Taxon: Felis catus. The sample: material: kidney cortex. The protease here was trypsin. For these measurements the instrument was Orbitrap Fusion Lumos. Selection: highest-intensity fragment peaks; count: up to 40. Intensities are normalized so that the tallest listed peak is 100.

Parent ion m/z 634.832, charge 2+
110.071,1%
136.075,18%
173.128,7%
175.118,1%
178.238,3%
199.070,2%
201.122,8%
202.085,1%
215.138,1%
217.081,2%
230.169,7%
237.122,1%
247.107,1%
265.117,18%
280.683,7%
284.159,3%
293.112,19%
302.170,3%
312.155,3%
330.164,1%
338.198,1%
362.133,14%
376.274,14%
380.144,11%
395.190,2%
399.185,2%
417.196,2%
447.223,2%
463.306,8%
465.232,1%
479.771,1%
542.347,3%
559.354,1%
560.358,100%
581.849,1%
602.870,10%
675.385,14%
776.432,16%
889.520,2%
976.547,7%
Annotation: y1+ +K[TMT6plex] at 376.274, y2+ +S at 463.306, y3+ +P at 560.358, y4+ +D at 675.385, y4++ at 338.198, y5+ +T at 776.432, y6+ +L at 889.520, y7+ +S at 976.547, b2+ +YE at 293.112, b3+ +S at 380.144, y3-H2O+ at 542.347, y7-H2O++ at 479.771, b3-H2O+ at 362.133, a2+ at 265.117, SL-CO internal at 173.128, ES-H2O internal at 199.070, SL internal at 201.122, LT internal at 215.138, ES internal at 217.081, SLT-H2O internal at 284.159, SLT internal at 302.170, ESL-H2O internal at 312.155, ESL internal at 330.164, SLTD internal at 417.196, Y immonium at 136.075, cleaved tag at 230.169
Interpretation: YESLTDPSK[TMT6plex] (99%)
Modifications: a TMT 6/10/11-plex tag on K9
Chemical formula: C53[13C]4H90N11[15N]O20
Calculated mass: 1267.6499 Da
Share of listed intensity explained: 89%
Bond coverage: 7 of 8
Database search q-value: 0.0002
Precursor neutral mass: 1267.649 Da